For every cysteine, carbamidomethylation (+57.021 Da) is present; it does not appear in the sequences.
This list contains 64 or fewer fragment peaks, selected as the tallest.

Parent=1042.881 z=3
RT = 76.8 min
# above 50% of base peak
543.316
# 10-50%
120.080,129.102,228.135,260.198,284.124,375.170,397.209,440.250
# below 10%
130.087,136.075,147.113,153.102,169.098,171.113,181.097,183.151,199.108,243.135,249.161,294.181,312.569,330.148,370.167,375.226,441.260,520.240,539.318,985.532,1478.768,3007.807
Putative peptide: INM(+15.99)PLLGDAFPTLQVQTTQGPMTLPADLK (90%)
Chemical formula: C139H228N34O43S2
Calculated monoisotopic mass: 3125.6141 Da
Intensity explained: 75%
Precursor neutral mass: 3125.621 Da
Matched peaks: y1 at 147.113 | y2 at 260.198 | y3 at 375.226 | y5 at 543.316 | b2 at 228.135 | b3 at 375.170 | y1-H2O at 129.102 | y1-NH3 at 130.087 | PA internal at 169.098 | LG internal at 171.113 | PT-H2O internal at 181.097 | PT internal at 199.108 | PAD internal at 284.124 | PMT internal at 330.148 | LPAD internal at 397.209 | PTLQ internal at 440.250 | PTLQV internal at 539.318 | imm(F) at 120.080

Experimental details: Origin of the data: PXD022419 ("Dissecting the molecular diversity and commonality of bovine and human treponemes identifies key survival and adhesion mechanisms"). Sample details: material: cell pellet. The protein sample was treated with trypsin for digestion. Instrument: Q Exactive.